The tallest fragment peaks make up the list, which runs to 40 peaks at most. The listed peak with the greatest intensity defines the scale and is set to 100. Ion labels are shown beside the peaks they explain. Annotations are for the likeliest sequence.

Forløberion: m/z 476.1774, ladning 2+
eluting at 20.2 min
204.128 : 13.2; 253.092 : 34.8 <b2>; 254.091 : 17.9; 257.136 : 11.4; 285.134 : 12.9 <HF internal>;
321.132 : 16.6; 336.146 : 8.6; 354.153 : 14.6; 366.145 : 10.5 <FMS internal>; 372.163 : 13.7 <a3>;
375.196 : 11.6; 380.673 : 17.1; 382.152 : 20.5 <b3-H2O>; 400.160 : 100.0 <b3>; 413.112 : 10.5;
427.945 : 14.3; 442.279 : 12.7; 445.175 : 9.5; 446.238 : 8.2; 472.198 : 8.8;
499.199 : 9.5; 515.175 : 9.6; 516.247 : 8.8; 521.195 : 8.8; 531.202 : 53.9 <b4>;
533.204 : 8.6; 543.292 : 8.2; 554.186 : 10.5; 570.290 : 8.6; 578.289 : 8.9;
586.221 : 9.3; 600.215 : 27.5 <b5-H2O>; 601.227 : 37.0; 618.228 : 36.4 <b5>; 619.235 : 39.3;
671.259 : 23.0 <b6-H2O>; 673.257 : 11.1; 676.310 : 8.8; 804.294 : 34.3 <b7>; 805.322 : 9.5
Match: DHFMSADE [95%]
Mods: none | Calculated monoisotopic mass: 950.3440 Da | Explained intensity: 50% | Bonds covered: 5 of 7 | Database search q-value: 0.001 | Protein match: ATP-dependent Clp protease proteolytic subunit (clpP, B8GX16) | Protein's organism: Caulobacter vibrioides | Precursor neutral mass: 950.340 Da | Stretches of unproven order: D1-H2, A6-D7

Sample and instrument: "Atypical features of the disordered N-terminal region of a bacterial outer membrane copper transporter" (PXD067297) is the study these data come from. The sample under study is from Caulobacter vibrioides NA1000. The sample: strain: NA1000; medium: PYE. Cleavage enzyme: trypsin. Spectra were acquired on timsTOF Pro.